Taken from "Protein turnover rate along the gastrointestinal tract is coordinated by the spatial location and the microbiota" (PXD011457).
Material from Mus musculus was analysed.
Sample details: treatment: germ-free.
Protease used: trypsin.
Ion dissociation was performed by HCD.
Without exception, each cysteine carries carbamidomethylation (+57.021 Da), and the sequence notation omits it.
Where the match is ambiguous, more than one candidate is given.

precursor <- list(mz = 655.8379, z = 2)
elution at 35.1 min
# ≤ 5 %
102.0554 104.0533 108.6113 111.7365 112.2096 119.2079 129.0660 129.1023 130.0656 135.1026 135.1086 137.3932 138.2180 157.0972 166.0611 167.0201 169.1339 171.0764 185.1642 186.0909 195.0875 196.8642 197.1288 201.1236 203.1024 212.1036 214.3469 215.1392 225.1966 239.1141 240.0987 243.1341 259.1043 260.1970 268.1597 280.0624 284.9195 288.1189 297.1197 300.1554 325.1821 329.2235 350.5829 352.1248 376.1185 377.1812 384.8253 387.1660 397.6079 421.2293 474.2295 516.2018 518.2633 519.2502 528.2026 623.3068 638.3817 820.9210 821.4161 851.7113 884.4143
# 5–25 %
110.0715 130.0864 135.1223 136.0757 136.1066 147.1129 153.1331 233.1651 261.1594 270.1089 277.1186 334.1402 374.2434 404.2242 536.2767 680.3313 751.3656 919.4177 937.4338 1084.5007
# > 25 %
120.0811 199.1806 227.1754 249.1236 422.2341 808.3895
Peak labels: imm E 102.06 | imm F 120.08 | internal-GA 129.07 | y1-H2O 135.12 | y1-NH3 136.11 | y1 153.13 | a2 199.18 | internal-NP 212.10 | b2 227.18 | internal-LF-CO 233.17 | internal-FE-CO 249.12 | internal-GSN 259.10 | internal-LF 261.16 | y2 268.16 | internal-PGD 270.11 | internal-FE 277.12 | y3 325.18 | internal-FEG 334.14 | b3 374.24 | y4-H2O 404.22 | y4 422.23 | y5-H2O 518.26 | y5-NH3 519.25 | y5 536.28 | y6 623.31 | y7 680.33 | y8 751.37 | y9 808.39 | y10-H2O 919.42 | y10 937.43 | y11 1084.50
Assignment: LLFEGAGSNPGDK[Label:13C(6)], 99%
Formula: C51[13C]6H89N15O20
Bonds covered: 11 of 12
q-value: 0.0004
Protein's organism: Mus musculus
Neutral mass: 1309.661 Da